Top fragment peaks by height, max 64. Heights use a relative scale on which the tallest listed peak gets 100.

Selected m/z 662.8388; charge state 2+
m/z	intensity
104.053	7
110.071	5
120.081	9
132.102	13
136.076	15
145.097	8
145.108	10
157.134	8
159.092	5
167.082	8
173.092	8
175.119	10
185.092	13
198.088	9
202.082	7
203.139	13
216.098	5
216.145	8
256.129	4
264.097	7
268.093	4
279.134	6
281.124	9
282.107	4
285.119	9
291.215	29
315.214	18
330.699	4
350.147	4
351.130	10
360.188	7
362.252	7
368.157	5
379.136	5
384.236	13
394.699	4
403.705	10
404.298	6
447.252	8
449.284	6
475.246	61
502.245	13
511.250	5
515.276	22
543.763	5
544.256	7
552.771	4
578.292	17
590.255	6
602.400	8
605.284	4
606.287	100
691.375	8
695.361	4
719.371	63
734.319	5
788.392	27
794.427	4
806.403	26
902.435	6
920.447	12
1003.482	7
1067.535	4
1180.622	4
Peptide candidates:
* (+144.10)-AVC(+57.02)MLSNTTAI (prob. 0.99)
Molecular formula: C52[13C]3H97N14[15N]O18S2 | Monoisotopic mass: 1323.6648 Da | Explained intensity: 58% | Bond coverage: 9 of 10 | Peptide ends: one end was not made by the enzyme | Stretches of unproven order: none
Peak labels: 606.287 b_4, 719.371 b_5, 475.246 b_3, 788.392 b_6-H2O, 806.403 b_6, 315.214 b_2, 578.292 a_4, 132.102 y_1, 203.139 y_2, 920.447 b_7, 145.108 tag ion, 198.088 int(NT-H2O), 145.097 int(TA-CO), 173.092 int(TA), 691.375 a_5, 216.145 b_1, 447.252 a_3, 202.082 int(SN), 1003.482 b_8-H2O, 104.053 Imm-M, 902.435 b_7-H2O, 216.098 int(NT)

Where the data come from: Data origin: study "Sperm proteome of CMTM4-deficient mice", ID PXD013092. Biological source: Mus musculus. The protease used was trypsin. Mass spectrometer: Q Exactive.